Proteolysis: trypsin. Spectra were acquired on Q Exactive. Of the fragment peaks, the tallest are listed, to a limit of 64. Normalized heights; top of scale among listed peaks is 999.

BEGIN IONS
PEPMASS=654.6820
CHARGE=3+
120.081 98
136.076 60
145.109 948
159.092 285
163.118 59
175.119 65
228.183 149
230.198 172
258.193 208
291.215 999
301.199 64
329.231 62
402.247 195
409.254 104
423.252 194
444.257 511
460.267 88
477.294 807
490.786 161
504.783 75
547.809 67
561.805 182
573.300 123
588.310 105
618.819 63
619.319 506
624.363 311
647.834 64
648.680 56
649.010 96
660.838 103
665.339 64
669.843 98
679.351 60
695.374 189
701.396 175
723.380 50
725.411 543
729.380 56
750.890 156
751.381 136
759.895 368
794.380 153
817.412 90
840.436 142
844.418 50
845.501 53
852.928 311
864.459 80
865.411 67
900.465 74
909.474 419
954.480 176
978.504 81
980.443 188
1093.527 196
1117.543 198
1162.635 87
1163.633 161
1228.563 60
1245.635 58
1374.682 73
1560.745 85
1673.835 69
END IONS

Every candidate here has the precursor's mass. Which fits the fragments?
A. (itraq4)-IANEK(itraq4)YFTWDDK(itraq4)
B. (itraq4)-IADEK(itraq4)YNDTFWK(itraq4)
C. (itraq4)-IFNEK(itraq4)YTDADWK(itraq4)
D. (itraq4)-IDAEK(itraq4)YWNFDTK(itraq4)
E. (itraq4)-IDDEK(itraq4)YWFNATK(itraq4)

Selected: B, (itraq4)-IADEK(itraq4)YNDTFWK(itraq4). How many b and y ions does each candidate match? 5 for A, 21 for B, 4 for C, 12 for D and 3 for E.

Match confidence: confident, 99%
Explained peaks: [(120.081, "imm. F"), (136.076, "imm. Y"), (145.109, "tag ion"), (159.092, "imm. W"), (230.198, "a1"), (258.193, "b1"), (291.215, "y1"), (329.231, "b2"), (402.247, "EK(itraq4) internal"), (423.252, "b5++"), (444.257, "b3"), (460.267, "y2-NH3"), (477.294, "y2"), (504.783, "b6++"), (561.805, "b7++"), (573.300, "b4"), (588.310, "ADEK(itraq4) internal"), (619.319, "b8++"), (624.363, "y3"), (648.680, "precursor-H2O+++"), (649.010, "precursor-NH3+++"), (660.838, "b9-H2O++"), (665.339, "K(itraq4)YND internal"), (669.843, "b9++"), (679.351, "EK(itraq4)YN internal"), (695.374, "y8++"), (725.411, "y4"), (750.890, "y9-H2O++"), (751.381, "y9-NH3++"), (759.895, "y9++"), (817.412, "y10++"), (840.436, "y5"), (844.418, "y11-NH3++"), (845.501, "b5"), (852.928, "y11++"), (954.480, "y6"), (1117.543, "y7")]